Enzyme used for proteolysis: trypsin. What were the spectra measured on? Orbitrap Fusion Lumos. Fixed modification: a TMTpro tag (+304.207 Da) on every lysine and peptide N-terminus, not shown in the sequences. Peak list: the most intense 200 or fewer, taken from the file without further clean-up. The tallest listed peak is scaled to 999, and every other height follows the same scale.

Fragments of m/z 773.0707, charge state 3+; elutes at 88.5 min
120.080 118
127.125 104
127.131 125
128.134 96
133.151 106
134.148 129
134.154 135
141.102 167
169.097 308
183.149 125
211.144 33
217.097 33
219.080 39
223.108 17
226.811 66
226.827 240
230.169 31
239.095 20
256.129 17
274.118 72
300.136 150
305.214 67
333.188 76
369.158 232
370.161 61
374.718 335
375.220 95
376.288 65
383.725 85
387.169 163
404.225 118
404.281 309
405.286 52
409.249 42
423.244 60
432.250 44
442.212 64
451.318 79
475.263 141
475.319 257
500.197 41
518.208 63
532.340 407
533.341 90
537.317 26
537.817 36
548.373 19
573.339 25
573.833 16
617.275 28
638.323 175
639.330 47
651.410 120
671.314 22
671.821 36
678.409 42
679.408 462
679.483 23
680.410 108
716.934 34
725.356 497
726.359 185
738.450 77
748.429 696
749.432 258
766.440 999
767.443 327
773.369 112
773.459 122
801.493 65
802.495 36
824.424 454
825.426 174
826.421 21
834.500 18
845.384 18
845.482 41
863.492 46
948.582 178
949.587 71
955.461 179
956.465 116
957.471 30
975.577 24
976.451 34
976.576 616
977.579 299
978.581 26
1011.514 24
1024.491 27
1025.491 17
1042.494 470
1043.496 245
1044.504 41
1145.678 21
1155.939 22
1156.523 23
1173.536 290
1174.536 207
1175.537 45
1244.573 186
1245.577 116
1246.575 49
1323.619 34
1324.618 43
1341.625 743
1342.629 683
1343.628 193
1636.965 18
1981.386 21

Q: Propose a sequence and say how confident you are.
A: VAGFSPIPAMSMVSYAAGTR 99%

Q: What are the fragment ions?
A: y3 = 333.188, y4 = 404.225, y5 = 475.263, y6 = 638.323, y7 = 725.356, y8 = 824.424, y9 = 955.461, y10 = 1042.494, y11 = 1173.536, y12 = 1244.573, y13 = 1341.625, y13^2+ = 671.314, b1 = 404.281, b2 = 475.319, b3 = 532.340, b4 = 679.408, b5 = 766.440, b6 = 863.492, b7 = 976.576, y10-18 = 1024.491, y13-18 = 1323.619, b5-18 = 748.429, b6-18 = 845.482, a1 = 376.288, a4 = 651.410, a5 = 738.450, a7 = 948.582, PA-28 internal = 141.102, PA internal = 169.097, PI-28 internal = 183.149, PI internal = 211.144, MS internal = 219.080, PAM internal = 300.136, PAMS internal = 387.169, PAMSM internal = 518.208, PAMSMV internal = 617.275, imm F = 120.080, tag ion = 305.214, reporter ion = 127.125, reporter ion = 127.131, reporter ion = 128.134, reporter ion = 133.151, reporter ion = 134.148, reporter ion = 134.154, b1 iso1 = 405.286, b3 iso1 = 533.341, y6 iso1 = 639.330, y13^2+ iso1 = 671.821, b4 iso1 = 680.410, y7 iso1 = 726.359, b5-18 iso1 = 749.432, b5 iso1 = 767.443, y8 iso1 = 825.426, a7 iso1 = 949.587, y9 iso1 = 956.465, y9 iso2 = 957.471, b7 iso1 = 977.579, b7 iso2 = 978.581, y10-18 iso1 = 1025.491, y10 iso1 = 1043.496, y10 iso2 = 1044.504, y11 iso1 = 1174.536, y11 iso2 = 1175.537, y12 iso1 = 1245.577, y12 iso2 = 1246.575, y13-18 iso1 = 1324.618, y13 iso1 = 1342.629, y13 iso2 = 1343.628